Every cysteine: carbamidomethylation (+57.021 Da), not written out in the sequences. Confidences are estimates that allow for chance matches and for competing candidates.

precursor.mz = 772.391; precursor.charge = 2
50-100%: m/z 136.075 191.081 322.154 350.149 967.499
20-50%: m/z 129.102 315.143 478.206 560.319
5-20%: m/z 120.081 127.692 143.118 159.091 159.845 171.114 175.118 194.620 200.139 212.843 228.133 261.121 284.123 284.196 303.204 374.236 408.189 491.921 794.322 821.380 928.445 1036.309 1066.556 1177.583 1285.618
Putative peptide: YWQVPYFWAGVK (confidence 99%)
Chemical formula: C80H102N16O16; Calculated mass: 1542.7660 Da; Protein match: Glycerol-3-phosphate dehydrogenase (TGGT1_263730, A0A125YIL0); Protein positions: 169-180; Organism: Toxoplasma gondii; Order taken from the database: Y1-W2, P5-F7, G10-K12
Ion assignments:
120.081 → imm. F
129.102 → y1-H2O
136.075 → imm. Y
159.091 → imm. W
200.139 → internal QV-CO
228.133 → internal QV
261.121 → internal PY
303.204 → y3
315.143 → internal WQ
322.154 → a2
350.149 → b2
374.236 → y4
408.189 → internal PYF
478.206 → b3
560.319 → y5
967.499 → y8
1066.556 → y9
1177.583 → y10-NH3

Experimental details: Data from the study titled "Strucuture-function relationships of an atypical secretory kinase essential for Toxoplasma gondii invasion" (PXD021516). The specimen is from Toxoplasma gondii GT1. Digestion protease: trypsin. Spectrometer: Q Exactive Plus.